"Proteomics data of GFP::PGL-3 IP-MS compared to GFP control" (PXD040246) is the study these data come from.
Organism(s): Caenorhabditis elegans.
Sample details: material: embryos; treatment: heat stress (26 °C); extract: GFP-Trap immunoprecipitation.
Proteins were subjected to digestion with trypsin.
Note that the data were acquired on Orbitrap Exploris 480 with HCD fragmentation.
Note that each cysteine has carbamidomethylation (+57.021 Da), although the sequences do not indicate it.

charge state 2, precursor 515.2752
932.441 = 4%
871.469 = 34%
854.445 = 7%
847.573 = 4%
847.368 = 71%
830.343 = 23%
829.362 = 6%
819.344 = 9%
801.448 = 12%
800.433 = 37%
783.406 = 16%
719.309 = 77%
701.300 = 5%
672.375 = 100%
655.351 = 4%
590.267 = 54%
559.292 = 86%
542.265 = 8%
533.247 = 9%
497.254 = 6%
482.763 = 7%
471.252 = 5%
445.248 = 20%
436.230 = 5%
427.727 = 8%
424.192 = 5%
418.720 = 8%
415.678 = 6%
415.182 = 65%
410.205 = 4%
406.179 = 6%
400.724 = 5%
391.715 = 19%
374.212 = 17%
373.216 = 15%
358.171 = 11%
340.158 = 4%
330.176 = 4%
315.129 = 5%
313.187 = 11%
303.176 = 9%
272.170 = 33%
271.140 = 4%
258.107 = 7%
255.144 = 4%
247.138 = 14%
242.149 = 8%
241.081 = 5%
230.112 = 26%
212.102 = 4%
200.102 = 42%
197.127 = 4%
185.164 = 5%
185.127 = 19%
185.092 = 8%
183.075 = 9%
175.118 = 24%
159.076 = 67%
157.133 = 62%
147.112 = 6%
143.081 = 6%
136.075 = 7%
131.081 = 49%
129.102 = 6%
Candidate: SAAQLNAAQR (0.99)
Monoisotopic mass: 1028.5363 Da; Precursor error: -0.4 ppm; Share of listed intensity explained: 50%; Bonds covered: 8 of 9; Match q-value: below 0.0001; Protein: HTH cro/C1-type domain-containing protein (mbf-1, Q9XTV4); Taxon: Caenorhabditis elegans; Neutral mass: 1028.536 Da; Order taken from the database: S1-A2
Peak assignments:
| m/z | ion |
|---|---|
| 672.375 | y(6) |
| 559.292 | y(5) |
| 159.076 | b(2) |
| 131.081 | a(2) |
| 200.102 | int AQ |
| 800.433 | y(7) |
| 871.469 | y(8) |
| 230.112 | b(3) |
| 175.118 | y(1) |
| 445.248 | y(4) |
| 374.212 | y(3) |
| 783.406 | y(7)-NH3 |
| 358.171 | b(4) |
| 313.187 | int AQL |
| 303.176 | y(2) |
| 427.727 | y(8)-NH3++ |
| 242.149 | int QL |
| 542.265 | y(5)-NH3 |
| 854.445 | y(8)-NH3 |
| 143.081 | int AA |
| 400.724 | y(7)++ |
| 471.252 | b(5) |
| 340.158 | b(4)-H2O |
| 655.351 | y(6)-NH3 |
| 271.140 | int AAQ |
| 330.176 | a(4) |
| 212.102 | b(3)-H2O |